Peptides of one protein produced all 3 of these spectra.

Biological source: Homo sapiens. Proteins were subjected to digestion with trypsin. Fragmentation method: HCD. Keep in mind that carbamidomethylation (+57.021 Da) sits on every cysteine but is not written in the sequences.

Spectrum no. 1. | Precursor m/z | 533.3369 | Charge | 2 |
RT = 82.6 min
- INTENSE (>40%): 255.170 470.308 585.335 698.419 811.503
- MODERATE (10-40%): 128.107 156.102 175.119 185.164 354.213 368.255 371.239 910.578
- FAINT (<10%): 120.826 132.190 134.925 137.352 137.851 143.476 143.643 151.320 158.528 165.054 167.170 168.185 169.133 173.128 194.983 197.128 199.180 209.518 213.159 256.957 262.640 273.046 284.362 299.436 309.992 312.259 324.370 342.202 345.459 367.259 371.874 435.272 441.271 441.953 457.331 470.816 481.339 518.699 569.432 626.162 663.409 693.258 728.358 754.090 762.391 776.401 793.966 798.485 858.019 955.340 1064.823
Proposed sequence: (+42.01)-IVLLDVPVR [high, 99%]
Assigned peaks:
- 470.308: y4
- 255.170: b2
- 698.419: y6
- 585.335: y5
- 811.503: y7
- 354.213: y3-NH3
- 371.239: y3
- 175.119: y1
- 128.107: a1
- 185.164: int(VL-CO)
- 368.255: b3
- 910.578: y8
- 156.102: b1
- 342.202: int(LLD)
- 213.159: int(VL)
- 441.271: int(VLLD)
- 169.133: int(VP-CO)
- 197.128: int(VP)
- 481.339: b4

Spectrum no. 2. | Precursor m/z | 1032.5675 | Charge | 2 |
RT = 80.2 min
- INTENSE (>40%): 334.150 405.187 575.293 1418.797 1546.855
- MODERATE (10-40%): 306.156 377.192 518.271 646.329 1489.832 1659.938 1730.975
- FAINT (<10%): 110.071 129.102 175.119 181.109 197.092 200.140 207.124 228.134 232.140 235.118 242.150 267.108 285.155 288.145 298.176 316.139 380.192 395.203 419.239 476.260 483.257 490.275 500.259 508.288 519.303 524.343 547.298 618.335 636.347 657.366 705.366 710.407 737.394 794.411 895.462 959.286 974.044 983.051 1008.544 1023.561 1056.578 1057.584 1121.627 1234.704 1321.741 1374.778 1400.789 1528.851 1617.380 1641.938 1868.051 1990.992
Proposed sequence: (+42.01)-GPHALGAPSLLLTGTQLYGR [high, 99%]
Assigned peaks:
- 405.187: b4
- 1418.797: y13
- 334.150: b3
- 1546.855: y15
- 575.293: b6
- 306.156: a3
- 1659.938: y16
- 518.271: b5
- 646.329: b7
- 1730.975: y17
- 377.192: y3-H2O
- 1489.832: y14
- 197.092: b2
- 1008.544: y9
- 1121.627: y10
- 207.124: int(PH-CO)
- 235.118: int(PH)
- 490.275: y4-H2O
- 1400.789: y13-H2O
- 895.462: y8
- 618.335: a7
- 1321.741: y12
- 547.298: a6
- 1234.704: y11
- 794.411: y7
- 508.288: y4
- 110.071: imm. H
- 1023.561: precursor-H2O^2
- 232.140: y2
- 1528.851: y15-H2O
- 242.150: int(QL)
- 395.203: y3
- 983.051: y19^2
- 1868.051: y18
- 175.119: y1
- 316.139: b3-H2O
- 419.239: int(PHAL)
- 1057.584: b11 isotope
- 476.260: int(PHALG)
- 1056.578: b11
- 636.347: y5
- 500.259: b5-H2O
- 974.044: y19-H2O^2
- 524.343: int(PSLLL)
- 1641.938: y16-H2O
- 737.394: y6
- 298.176: int(PSL)

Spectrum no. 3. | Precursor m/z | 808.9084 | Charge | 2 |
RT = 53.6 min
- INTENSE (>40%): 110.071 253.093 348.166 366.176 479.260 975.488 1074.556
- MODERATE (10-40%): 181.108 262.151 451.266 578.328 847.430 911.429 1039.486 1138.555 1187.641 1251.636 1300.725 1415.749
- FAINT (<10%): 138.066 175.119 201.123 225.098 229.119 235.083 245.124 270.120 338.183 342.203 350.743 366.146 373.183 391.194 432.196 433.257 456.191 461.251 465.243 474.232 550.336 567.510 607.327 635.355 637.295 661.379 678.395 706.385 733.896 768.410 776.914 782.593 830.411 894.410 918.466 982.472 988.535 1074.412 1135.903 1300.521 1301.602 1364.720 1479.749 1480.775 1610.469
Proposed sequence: HDLLVGAPLYM(+15.99)ESR [high, 99%]
Assigned peaks:
- 253.093: b2
- 366.176: b3
- 975.488: y9-CH4SO
- 110.071: imm. H
- 479.260: b4
- 348.166: b3-H2O
- 1074.556: y10-CH4SO
- 847.430: y7-CH4SO
- 1300.725: y12-CH4SO
- 1039.486: y9
- 1187.641: y11-CH4SO
- 1138.555: y10
- 1415.749: y13-CH4SO
- 451.266: a4
- 578.328: b5
- 911.429: y7
- 262.151: y2
- 1251.636: y11
- 918.466: y8-CH4SO
- 1364.720: y12
- 706.385: b7
- 550.336: a5
- 175.119: y1
- 1479.749: y13
- 229.119: int(DL)
- 635.355: b6
- 373.183: y3-H2O
- 982.472: y8
- 338.183: a3
- 637.295: y5-CH4SO
- 678.395: a7
- 461.251: b4-H2O
- 235.083: b2-H2O
- 474.232: y4-CH4SO
- 201.123: int(DL-CO)
- 391.194: y3
- 342.203: int(DLL)
- 245.124: y2-NH3
- 776.914: precursor-CH4SO^2
- 225.098: a2

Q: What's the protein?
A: Integrin alpha-IIb (ITGA2B, P08514).

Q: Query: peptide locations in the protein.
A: HDLLVGAPLYMESR (335-348), GPHALGAPSLLLTGTQLYGR (367-386), IVLLDVPVR (766-774).

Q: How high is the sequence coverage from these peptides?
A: Coverage: 43 of 1039 residues, 4%.